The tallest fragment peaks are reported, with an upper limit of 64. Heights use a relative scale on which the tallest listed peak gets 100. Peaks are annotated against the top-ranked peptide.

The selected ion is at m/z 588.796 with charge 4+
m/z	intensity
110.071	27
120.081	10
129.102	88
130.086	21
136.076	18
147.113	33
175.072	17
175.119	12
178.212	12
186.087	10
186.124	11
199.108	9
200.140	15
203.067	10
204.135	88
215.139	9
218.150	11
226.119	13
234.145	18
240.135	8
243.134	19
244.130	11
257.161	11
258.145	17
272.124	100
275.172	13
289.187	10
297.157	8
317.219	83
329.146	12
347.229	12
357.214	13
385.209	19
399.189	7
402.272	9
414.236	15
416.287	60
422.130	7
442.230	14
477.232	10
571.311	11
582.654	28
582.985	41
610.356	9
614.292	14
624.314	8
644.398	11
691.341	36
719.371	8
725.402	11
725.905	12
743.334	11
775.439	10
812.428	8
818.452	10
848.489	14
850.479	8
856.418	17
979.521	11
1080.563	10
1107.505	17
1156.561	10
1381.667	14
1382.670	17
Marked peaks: -
Sequence: none found
Observed mass: 2351.155 Da

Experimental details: The sample originates from Borreliella burgdorferi. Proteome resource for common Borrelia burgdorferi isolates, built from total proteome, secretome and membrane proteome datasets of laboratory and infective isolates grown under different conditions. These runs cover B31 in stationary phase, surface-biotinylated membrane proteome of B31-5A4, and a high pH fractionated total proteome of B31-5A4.